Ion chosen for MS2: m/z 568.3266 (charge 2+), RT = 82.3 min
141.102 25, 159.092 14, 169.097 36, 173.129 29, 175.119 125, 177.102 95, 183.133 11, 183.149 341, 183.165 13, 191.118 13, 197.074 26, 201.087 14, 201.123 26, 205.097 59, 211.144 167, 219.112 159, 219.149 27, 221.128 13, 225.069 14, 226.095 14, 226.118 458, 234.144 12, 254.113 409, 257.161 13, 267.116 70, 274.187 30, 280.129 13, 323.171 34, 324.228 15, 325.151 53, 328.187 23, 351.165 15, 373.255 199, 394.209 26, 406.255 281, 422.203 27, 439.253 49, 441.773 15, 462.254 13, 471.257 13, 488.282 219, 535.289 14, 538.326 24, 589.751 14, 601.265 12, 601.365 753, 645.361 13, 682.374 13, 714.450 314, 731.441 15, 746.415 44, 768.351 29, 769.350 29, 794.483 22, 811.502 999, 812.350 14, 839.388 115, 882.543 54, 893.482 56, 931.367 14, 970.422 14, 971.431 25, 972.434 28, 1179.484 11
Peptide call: N[Ammonia-loss]GVAPIIDVVR, favoured, 70%
Fragment ions: y1 175.119 | y2 274.187 | y3 373.255 | y4 488.282 | y5 601.365 | y6 714.450 | y7 811.502 | y7²⁺ 406.255 | y8 882.543 | y8²⁺ 441.773 | b3 254.113 | b4 325.151 | b5 422.203 | b6 535.289 | y2-NH3 257.161 | y4-NH3 471.257 | y7-NH3 794.483 | a3 226.118 | a5 394.209 | int. AP-CO 141.102 | int. AP 169.097 | int. PI-CO 183.149 | int. PI 211.144 | int. PII 324.228 | int. IDV 328.187 | int. PIID 439.253 | int. PIIDV 538.326

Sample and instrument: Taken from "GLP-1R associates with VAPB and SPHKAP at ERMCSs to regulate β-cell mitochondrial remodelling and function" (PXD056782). Organism: Rattus norvegicus. The sample: material: beta cell line (insulinoma cells); extract: anti-FLAG co-immunoprecipitate, on-bead tryptic digest. The peptides come from proteins digested with trypsin. Run on Q Exactive, fragmented with HCD.